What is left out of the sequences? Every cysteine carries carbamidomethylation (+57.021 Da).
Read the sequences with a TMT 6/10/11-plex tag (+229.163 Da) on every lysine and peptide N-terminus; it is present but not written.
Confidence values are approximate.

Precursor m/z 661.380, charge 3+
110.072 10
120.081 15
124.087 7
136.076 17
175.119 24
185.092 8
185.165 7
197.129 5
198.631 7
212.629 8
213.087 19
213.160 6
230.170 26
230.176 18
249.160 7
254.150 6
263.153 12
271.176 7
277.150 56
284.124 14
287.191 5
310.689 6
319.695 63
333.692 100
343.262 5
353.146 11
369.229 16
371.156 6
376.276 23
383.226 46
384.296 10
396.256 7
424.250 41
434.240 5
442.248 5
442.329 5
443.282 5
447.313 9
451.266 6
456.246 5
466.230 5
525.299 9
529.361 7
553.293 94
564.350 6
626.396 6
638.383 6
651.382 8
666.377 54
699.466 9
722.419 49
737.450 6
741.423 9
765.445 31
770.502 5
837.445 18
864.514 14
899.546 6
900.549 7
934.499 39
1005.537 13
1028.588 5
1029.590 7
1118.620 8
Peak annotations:
| m/z | ion |
|---|---|
| 175.119 | y1 +R |
| 451.266 | y3 +YI |
| 564.350 | y4 +L |
| 651.382 | y5 +S |
| 722.419 | y6 +A |
| 837.445 | y7 +D |
| 934.499 | y8 +P |
| 1005.537 | y9 +A |
| 1118.620 | y10 +L |
| 287.191 | b1 +G |
| 424.250 | b2 +H |
| 212.629 | b2²⁺ |
| 553.293 | b3 +E |
| 277.150 | b3²⁺ |
| 666.377 | b4 +I |
| 333.692 | b4²⁺ |
| 765.445 | b5 +V |
| 383.226 | b5²⁺ |
| 864.514 | b6 +V |
| 271.176 | y2-NH3 |
| 434.240 | y3-NH3 |
| 396.256 | a2 |
| 525.299 | a3 |
| 638.383 | a4 |
| 737.450 | a5 |
| 185.092 | internal PD-CO |
| 185.165 | internal IV-CO |
| 213.087 | internal PD |
| 213.160 | internal IV |
| 284.124 | internal APD |
| 371.156 | internal PDAS |
| 110.072 | Imm-H |
| 136.076 | Imm-Y |
| 230.170 | whole tag |
Rank 1: GHEIVVLAPDASLYIR
Posterior probability: 0.99
Modifications: only the fixed ones | Taxon: Homo sapiens | Neutral mass: 1981.118 Da | Order not fixed by the main ion series: Y14-I15

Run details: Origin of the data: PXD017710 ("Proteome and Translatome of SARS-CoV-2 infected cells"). Organism(s): Homo sapiens. Sample details: run type: fraction series; material: cells; fraction: 4. Digestion: trypsin. Acquisition: HCD on Q Exactive HF.